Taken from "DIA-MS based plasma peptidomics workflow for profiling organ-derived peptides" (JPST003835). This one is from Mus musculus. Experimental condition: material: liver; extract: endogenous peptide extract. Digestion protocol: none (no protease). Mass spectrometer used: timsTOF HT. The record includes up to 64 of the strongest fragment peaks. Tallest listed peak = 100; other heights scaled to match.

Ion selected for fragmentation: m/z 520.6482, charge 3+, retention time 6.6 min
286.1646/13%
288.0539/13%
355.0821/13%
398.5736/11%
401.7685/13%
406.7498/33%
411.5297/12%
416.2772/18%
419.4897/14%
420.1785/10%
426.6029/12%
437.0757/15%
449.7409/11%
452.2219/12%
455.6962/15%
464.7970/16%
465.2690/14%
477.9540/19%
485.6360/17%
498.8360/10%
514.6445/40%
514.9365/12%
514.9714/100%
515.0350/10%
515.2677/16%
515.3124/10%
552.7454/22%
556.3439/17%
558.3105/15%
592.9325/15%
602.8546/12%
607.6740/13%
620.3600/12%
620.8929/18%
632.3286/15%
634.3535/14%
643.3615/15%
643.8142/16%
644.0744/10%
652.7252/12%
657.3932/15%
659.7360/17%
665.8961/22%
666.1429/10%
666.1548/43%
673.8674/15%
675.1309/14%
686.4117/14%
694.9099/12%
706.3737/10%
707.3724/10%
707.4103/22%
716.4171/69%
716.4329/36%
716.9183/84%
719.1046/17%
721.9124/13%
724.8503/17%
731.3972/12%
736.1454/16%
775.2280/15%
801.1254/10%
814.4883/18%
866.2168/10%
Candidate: KTTTRKIVDGRVVS (high, 90%)
Modifications: none
Calculated monoisotopic mass: 1558.9155 Da
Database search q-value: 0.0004
From protein: Keratin, type I cytoskeletal 18 (Krt18, P05784)
Residues: 400-413
Species: Mus musculus
Neutral mass: 1558.923 Da
Annotation: 286.1646 is b5-NH3^2; 406.7498 is b7-NH3^2; 464.7970 is b8^2; 514.6445 is precursor-H2O^3; 514.9714 is precursor-NH3^3; 620.3600 is b11-NH3^2; 632.3286 is y6; 665.8961 is y12^2; 707.4103 is y13-H2O^2; 716.4171 is y13^2; 716.4329 is b6; 716.9183 is y13^2 iso1; 731.3972 is y7